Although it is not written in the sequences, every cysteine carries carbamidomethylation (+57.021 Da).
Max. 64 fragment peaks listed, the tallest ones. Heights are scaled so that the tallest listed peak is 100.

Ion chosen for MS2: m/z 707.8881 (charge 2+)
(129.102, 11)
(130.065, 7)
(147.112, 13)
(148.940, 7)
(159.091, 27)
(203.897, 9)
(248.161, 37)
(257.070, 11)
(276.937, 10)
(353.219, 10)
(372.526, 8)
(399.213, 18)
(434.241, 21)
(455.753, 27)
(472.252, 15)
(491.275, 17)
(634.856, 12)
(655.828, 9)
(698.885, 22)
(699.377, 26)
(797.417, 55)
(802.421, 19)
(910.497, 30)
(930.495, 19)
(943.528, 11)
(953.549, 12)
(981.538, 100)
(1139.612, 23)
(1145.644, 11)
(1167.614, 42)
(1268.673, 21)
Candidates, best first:
- RSEVPVELAWTK, probability 0.99
Precursor error: +0.0 ppm; Cleavages seen: 6 of 11; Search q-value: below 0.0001; From protein: Ribonuclease D (rnd, A0A0D8FRB8); Protein's organism: Ferrimicrobium acidiphilum
Peaks accounted for:
147.11 y1
248.16 y2
434.24 y3
943.53 y8
472.25 b4
797.42 b7
399.21 b7^2+
910.50 b8
455.75 b8^2+
981.54 b9
491.28 b9^2+
1167.61 b10
1268.67 b11
129.10 y1-H2O
953.55 a9
698.89 prec-H2O^2+
699.38 prec-NH3^2+
159.09 immonium W

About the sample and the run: Biological source: Ferrimicrobium acidiphilum DSM 19497. Conditions of this sample: strain: DSM 19497; material: cells. Cleavage enzyme: trypsin. Run on Orbitrap Fusion, fragmented with HCD.